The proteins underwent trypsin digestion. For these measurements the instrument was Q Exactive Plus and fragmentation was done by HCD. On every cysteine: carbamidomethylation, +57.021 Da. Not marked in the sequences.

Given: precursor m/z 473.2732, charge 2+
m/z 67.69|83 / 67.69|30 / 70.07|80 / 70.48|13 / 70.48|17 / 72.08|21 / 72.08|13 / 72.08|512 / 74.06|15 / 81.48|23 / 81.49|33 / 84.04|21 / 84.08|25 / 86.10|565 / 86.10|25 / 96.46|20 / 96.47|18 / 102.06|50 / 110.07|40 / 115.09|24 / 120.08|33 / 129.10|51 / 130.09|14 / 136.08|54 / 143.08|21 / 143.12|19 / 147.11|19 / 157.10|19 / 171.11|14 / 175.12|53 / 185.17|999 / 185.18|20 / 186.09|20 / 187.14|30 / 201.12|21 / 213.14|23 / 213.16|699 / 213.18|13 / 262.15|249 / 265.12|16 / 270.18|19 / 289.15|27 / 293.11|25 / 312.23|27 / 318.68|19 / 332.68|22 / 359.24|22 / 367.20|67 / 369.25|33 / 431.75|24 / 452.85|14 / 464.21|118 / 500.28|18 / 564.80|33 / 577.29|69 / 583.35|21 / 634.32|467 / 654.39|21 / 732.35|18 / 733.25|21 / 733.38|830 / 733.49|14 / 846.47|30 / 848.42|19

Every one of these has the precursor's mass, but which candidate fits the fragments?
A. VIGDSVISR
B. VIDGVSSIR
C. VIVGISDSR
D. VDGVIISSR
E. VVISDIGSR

C = VIVGISDSR. Number of matched b and y ions: 7 for A, 5 for B, 12 for C, 3 for D and 5 for E.

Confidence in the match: 99%
Marked peaks: 185.17 a2 | 733.38 y7 | 213.16 b2 | 86.10 imm. L/I | 72.08 imm. V | 634.32 y6 | 262.15 y2 | 464.21 y4 | 577.29 y5 | 367.20 y7^2 | 175.12 y1 | 129.10 internal VG-28 | 369.25 b4 | 846.47 y8 | 312.23 b3 | 289.15 y5^2 | 201.12 internal IS | 270.18 internal IVG | 157.10 internal VG | 143.12 internal GI-28 | 171.11 internal GI